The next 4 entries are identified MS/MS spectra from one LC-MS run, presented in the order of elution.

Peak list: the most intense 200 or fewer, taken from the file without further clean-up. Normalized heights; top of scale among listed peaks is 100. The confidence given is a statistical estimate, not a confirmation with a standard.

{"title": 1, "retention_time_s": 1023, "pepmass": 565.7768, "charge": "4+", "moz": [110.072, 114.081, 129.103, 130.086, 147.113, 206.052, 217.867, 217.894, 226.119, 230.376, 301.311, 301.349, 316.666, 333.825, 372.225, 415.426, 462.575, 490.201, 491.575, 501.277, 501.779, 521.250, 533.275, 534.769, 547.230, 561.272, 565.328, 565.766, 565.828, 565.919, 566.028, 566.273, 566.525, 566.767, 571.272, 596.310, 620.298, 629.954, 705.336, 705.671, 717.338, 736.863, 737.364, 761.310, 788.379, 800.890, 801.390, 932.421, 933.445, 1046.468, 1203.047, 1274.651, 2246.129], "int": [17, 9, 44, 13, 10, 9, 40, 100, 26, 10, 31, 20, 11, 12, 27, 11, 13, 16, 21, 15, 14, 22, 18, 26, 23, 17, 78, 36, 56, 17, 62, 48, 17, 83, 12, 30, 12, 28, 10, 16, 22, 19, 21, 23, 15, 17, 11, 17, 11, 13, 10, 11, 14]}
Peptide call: MRSDGLGASGHASSTNRNSINK - 90%
Chemical formula: C88H150N34O34S
Precursor error: +0.3 ppm
Residues the ladder does not order: M1-D4, A12-N21
Peak labels: 147.113 y1+, 596.310 y11++, 462.575 y13+++, 736.863 y14++, 491.575 y14+++, 800.890 y16++, 490.201 b4+, 547.230 b5+, 717.338 b7+, 788.379 b8+, 932.421 b10+, 705.336 b21+++, 129.103 y1-H2O+, 130.086 y1-NH3+, 561.272 p-H2O++++, 110.072 imm(H), 705.671 b21+++ 13C, 737.364 y14++ 13C, 801.390 y16++ 13C

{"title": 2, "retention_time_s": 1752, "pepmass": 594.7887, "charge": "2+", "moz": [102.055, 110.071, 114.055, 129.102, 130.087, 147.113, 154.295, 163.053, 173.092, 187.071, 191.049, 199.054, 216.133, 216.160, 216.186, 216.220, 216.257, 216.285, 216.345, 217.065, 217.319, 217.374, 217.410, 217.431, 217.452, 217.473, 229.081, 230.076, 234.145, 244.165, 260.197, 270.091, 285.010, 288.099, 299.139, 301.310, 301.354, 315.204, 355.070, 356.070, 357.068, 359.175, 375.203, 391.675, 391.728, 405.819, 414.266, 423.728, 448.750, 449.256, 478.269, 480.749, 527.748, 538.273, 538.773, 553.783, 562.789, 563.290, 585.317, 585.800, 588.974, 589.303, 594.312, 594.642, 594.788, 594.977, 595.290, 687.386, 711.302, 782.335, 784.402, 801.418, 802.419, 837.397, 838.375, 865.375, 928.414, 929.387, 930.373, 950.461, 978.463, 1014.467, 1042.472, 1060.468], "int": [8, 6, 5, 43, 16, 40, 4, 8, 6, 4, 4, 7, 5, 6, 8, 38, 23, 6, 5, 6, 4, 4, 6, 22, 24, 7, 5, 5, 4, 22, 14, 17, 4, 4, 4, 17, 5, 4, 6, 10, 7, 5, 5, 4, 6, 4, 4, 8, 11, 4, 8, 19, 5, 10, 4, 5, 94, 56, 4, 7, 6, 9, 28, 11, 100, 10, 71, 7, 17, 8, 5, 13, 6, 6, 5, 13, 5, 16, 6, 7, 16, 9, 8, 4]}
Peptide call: (ac)-ADNPRDAM(ox)LK - 99%
Chemical formula: C48H81N15O18S
Precursor error: +2.0 ppm
Residues the ladder does not order: R5-D6
Peak labels: 147.113 y1+, 260.197 y2+, 478.269 y4+, 375.203 y6++, 423.728 y7++, 480.749 y8++, 538.273 y9++, 114.055 b1+, 229.081 b2+, 711.302 b6+, 782.335 b7+, 391.675 b7++, 929.387 b8+, 1042.472 b9+, 129.102 y1-H2O+, 130.087 y1-NH3+, 391.728 y7-CH4SO++, 448.750 y8-CH4SO++, 865.375 b8-CH4SO+, 978.463 b9-CH4SO+, 1014.467 a9+, 562.789 p-CH4SO++, 594.788 p++, 449.256 y8-CH4SO++ 13C, 538.773 y9++ 13C, 563.290 p-CH4SO++ 13C, 595.290 p++ 13C

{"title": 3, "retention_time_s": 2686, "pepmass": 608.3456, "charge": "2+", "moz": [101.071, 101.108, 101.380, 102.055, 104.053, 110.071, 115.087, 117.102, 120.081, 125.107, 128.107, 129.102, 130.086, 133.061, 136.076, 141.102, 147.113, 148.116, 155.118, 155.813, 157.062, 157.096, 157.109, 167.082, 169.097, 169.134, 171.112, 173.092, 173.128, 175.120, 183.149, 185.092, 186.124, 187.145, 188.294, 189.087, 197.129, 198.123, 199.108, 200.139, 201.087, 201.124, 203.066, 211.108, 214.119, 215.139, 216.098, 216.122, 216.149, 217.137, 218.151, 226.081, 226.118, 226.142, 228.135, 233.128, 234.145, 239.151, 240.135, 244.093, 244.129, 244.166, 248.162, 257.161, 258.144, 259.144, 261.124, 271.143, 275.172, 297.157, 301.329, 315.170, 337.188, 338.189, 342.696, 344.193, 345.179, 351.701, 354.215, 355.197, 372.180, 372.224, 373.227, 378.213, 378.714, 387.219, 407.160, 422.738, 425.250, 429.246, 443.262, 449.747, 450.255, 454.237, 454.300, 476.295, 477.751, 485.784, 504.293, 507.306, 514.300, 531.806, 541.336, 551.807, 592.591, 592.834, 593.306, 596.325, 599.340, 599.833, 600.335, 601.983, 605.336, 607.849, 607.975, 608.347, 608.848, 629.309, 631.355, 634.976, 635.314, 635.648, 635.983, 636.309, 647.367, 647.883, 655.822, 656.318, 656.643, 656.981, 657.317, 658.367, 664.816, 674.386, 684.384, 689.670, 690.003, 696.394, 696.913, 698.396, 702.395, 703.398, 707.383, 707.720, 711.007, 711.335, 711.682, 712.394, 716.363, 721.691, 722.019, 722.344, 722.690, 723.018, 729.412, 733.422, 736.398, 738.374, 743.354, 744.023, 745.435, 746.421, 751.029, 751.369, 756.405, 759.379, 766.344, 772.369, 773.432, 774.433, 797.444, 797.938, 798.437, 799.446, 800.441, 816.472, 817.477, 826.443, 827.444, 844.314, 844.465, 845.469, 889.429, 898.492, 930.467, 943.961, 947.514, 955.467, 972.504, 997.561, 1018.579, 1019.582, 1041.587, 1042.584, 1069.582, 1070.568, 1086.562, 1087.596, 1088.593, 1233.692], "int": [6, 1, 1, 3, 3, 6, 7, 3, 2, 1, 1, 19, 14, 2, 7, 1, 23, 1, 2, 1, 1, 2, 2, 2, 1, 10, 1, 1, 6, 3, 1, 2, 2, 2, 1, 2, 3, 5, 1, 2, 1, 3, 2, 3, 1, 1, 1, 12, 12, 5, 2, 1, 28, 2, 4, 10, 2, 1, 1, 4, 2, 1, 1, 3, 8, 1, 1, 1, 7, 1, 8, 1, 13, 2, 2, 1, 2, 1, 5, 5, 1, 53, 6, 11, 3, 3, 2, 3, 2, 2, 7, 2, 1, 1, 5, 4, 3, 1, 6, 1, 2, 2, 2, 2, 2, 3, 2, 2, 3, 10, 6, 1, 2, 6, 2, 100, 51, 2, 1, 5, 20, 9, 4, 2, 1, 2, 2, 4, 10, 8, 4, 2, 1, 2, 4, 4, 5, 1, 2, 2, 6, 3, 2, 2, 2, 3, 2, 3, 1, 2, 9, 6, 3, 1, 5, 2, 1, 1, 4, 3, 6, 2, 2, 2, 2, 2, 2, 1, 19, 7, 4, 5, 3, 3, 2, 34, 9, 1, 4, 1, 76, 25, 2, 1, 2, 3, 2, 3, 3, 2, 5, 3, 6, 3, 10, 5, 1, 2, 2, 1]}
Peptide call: RISFPTAAPQK - 99%
Chemical formula: C55H90N16O15
Precursor error: -0.4 ppm
Residues the ladder does not order: R1-F4, P5-T6
Peak labels: 147.113 y1+, 275.172 y2+, 372.224 y3+, 443.262 y4+, 514.300 y5+, 712.394 y7+, 504.293 b4+, 702.395 b6+, 351.701 b6++, 773.432 b7+, 387.219 b7++, 844.465 b8+, 422.738 b8++, 1069.582 b10+, 129.102 y1-H2O+, 130.086 y1-NH3+, 257.161 y2-H2O+, 258.144 y2-NH3+, 354.215 y3-H2O+, 355.197 y3-NH3+, 425.250 y4-H2O+, 684.384 b6-H2O+, 342.696 b6-H2O++, 756.405 b7-NH3+, 378.213 b7-H2O++, 827.444 b8-NH3+, 476.295 a4+, 745.435 a7+, 816.472 a8+, 1041.587 a10+, 599.340 p-H2O++, 599.833 p-NH3++, 608.347 p++, 141.102 AP-CO internal, 169.097 AP internal, 171.112 PT-CO internal, 173.092 TA internal, 173.128 IS-CO internal, 198.123 PQ-CO internal, 199.108 PT internal, 201.124 IS internal, 226.118 PQ internal, 240.135 AAP internal, 244.129 TAA internal, 297.157 APQ internal, 101.071 imm(Q), 101.108 imm(K), 120.081 imm(F), 148.116 y1+ 13C, 373.227 y3+ 13C, 378.714 b7-H2O++ 13C, 600.335 p-NH3++ 13C, 608.848 p++ 13C, 703.398 b6+ 13C, 774.433 b7+ 13C, 817.477 a8+ 13C, 845.469 b8+ 13C, 1042.584 a10+ 13C

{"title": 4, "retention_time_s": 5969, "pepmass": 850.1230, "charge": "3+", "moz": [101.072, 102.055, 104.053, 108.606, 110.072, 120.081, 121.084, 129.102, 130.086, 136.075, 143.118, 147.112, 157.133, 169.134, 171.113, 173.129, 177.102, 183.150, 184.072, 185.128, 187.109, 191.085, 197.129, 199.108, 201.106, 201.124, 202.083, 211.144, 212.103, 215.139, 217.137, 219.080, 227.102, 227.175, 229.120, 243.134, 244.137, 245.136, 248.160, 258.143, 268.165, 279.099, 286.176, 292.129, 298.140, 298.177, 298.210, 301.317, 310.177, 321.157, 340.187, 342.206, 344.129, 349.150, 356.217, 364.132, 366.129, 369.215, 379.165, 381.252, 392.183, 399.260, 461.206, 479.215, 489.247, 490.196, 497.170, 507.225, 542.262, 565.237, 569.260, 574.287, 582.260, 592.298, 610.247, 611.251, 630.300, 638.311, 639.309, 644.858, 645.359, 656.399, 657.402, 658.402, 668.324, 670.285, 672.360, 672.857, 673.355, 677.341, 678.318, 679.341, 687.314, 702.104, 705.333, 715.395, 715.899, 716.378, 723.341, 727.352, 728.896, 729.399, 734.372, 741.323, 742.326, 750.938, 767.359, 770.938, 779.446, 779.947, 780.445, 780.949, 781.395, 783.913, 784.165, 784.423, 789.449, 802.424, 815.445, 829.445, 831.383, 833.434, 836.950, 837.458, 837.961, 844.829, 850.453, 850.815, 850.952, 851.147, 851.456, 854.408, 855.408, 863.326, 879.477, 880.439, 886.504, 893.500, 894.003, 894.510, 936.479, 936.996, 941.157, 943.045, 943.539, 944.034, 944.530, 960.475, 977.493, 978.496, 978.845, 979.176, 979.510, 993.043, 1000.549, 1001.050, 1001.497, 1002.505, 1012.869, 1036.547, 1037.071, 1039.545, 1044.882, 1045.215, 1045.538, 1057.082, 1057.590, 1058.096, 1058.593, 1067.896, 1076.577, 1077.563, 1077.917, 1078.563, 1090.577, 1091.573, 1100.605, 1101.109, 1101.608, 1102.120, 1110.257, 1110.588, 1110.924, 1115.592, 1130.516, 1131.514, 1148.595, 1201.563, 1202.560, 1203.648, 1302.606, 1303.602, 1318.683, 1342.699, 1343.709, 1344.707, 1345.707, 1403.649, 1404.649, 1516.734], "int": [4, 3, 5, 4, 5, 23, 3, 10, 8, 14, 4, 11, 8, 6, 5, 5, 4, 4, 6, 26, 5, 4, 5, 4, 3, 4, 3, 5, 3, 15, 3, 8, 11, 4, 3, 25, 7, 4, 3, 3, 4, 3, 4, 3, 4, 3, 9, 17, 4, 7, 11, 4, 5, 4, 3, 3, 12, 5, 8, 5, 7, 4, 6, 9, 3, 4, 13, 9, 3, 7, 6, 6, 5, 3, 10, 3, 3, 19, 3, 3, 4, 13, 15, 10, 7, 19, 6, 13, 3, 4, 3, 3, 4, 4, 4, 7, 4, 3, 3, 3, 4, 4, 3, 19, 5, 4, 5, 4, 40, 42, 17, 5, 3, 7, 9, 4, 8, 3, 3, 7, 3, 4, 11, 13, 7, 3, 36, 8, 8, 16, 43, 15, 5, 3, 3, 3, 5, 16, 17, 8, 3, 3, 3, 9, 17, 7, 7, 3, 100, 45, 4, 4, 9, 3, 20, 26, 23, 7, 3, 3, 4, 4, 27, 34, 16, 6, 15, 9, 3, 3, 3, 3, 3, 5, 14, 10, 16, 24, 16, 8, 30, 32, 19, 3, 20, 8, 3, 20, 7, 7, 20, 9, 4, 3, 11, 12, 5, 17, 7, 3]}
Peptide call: GSGFSLDVIDGPISQRENLRLFK - 90%
Chemical formula: C113H182N32O35
Precursor error: +1.0 ppm
Residues the ladder does not order: G1-G3, P12-F22
Peak labels: 147.112 y1+, 750.938 y12++, 779.446 y13++, 836.950 y14++, 893.500 y15++, 943.045 y16++, 1000.549 y17++, 1057.082 y18++, 1100.605 y19++, 202.083 b3+, 349.150 b4+, 129.102 y1-H2O+, 130.086 y1-NH3+, 770.938 y13-NH3++, 184.072 b3-H2O+, 321.157 a4+, 101.072 imm(Q), 102.055 imm(E), 120.081 imm(F), 121.084 imm(F) 13C, 779.947 y13++ 13C, 780.445 y13++ 13C2, 780.949 y13++ 13C3, 837.458 y14++ 13C, 837.961 y14++ 13C2, 894.003 y15++ 13C, 894.510 y15++ 13C2, 943.539 y16++ 13C, 944.034 y16++ 13C2, 944.530 y16++ 13C3, 1001.050 y17++ 13C, 1057.590 y18++ 13C, 1058.096 y18++ 13C2, 1058.593 y18++ 13C3, 1101.109 y19++ 13C, 1101.608 y19++ 13C2
Apparently also in the isolation window: LALTTAEFLAYQCEK, 2+, precursor 850.93. Ions: 185.128 b2+, 298.210 b3+, 379.165 y3+, 399.260 b4+, 507.225 y4+, 670.285 y5+, 741.323 y6+, 854.408 y7+, 1130.516 y9+, 1302.606 y11+, 1403.649 y12+, 1516.734 y13+

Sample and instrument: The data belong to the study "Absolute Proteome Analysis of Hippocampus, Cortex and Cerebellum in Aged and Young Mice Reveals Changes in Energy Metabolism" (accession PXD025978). The specimen is from Mus musculus. Label-free total protein approach proteomics comparing young (1 month) and aged (22 month) mouse brains. Hippocampus, frontal cortex and cerebellum from five animals per age group were analysed to assess age-related changes in energy metabolism and neurotransmission proteins. Experimental condition: strain: C57BL/10J; extract: SDS lysate, MED FASP LysC and trypsin digest. Proteolysis was carried out with trypsin. Fragmentation by HCD; spectra measured on Q Exactive HF.